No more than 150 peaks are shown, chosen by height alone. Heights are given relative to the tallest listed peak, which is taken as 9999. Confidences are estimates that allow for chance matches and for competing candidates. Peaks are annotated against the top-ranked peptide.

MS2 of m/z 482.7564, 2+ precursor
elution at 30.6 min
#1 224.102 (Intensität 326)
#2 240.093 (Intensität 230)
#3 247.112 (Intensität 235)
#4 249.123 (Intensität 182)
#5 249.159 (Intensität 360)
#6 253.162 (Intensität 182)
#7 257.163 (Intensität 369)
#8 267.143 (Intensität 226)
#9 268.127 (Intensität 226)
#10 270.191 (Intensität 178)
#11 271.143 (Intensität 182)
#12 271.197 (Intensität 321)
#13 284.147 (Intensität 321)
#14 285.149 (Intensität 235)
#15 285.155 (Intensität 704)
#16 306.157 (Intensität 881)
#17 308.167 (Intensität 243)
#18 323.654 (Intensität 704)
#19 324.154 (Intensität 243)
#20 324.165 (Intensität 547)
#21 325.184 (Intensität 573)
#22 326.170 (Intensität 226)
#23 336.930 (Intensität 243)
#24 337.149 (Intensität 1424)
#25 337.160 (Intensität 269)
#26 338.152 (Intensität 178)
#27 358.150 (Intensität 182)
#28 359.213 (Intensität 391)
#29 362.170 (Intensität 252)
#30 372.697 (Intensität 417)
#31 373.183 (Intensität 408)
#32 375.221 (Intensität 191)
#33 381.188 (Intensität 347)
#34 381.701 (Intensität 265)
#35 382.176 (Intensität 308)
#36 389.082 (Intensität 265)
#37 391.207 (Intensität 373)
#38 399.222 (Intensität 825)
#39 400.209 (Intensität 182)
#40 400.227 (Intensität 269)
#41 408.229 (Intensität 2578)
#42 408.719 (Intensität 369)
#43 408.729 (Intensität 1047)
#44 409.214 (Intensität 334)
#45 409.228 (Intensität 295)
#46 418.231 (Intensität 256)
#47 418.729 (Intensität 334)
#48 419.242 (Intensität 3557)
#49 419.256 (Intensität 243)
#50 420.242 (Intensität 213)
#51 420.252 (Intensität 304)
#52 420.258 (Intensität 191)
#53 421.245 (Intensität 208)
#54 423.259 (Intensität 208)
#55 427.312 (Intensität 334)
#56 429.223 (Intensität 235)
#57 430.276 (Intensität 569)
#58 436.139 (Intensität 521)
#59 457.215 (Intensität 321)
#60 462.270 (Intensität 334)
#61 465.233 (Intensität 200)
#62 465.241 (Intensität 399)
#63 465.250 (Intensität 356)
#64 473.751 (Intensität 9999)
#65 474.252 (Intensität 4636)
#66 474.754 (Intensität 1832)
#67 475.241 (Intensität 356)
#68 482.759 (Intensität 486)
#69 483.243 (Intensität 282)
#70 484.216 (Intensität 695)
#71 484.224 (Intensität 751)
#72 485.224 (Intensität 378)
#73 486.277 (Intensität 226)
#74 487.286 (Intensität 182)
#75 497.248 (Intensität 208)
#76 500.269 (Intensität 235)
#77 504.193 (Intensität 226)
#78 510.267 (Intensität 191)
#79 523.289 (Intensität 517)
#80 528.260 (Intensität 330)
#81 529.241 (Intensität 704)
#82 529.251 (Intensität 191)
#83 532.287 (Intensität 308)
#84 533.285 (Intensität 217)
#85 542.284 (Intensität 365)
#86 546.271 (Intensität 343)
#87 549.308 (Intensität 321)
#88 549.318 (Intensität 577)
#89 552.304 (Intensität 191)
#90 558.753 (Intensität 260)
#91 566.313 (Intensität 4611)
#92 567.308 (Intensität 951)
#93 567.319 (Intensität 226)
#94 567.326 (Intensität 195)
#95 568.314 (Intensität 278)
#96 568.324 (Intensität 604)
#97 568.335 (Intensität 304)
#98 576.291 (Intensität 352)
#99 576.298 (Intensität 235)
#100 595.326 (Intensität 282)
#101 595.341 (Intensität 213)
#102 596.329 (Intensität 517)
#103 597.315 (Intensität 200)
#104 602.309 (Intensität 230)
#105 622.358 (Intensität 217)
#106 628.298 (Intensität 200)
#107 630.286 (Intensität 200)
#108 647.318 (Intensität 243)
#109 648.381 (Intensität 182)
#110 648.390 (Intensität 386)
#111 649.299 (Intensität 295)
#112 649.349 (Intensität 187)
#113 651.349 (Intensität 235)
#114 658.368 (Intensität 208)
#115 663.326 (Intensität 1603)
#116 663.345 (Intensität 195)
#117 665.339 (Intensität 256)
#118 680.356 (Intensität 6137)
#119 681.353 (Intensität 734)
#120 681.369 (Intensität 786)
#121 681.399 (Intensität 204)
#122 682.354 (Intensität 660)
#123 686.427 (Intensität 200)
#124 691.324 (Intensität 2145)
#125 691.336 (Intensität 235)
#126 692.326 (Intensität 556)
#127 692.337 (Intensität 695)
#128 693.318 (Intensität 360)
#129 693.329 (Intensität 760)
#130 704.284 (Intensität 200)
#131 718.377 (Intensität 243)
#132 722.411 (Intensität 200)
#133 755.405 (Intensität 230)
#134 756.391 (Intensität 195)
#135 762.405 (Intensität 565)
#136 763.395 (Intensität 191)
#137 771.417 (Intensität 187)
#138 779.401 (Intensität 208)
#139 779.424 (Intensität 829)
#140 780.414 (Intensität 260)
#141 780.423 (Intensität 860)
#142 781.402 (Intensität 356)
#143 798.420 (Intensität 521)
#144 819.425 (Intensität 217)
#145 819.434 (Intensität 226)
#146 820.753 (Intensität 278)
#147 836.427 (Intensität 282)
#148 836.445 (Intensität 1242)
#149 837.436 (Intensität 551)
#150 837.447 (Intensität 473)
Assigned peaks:
306.157: y2 +RM
419.242: y3 +L
566.313: y4 +F
680.356: y5 +N
779.424: y6 +V
836.445: y7 +G
418.729: y7^2
285.155: b3 +QGV
546.271: b5 +NF
408.229: b7^2 +LR
663.326: y5-17
762.405: y6-17
381.701: y6-17^2
819.425: y7-17
267.143: b3-18
268.127: b3-17
381.188: b4-18
382.176: b4-17
528.260: b5-18
529.241: b5-17
798.420: b7-17
399.222: b7-18^2
257.163: a3
473.751: precursor-18^2
482.759: precursor^2
270.191: internal-LR
271.143: internal-GVN
408.729: b7^2 M+1
409.228: b7^2 M+2
420.242: y3 M+1
474.252: precursor-18^2 M+1
474.754: precursor-18^2 M+2
567.319: y4 M+1
837.447: y7 M+1
Suggested sequence: QGVNFLRM
Certainty: 0.99
Mods: none; Mass error: +2.3 ppm; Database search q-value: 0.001

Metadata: Species: Mus musculus. Protease treatment was omitted before the peptides were measured. The measurements were made on timsTOF HT.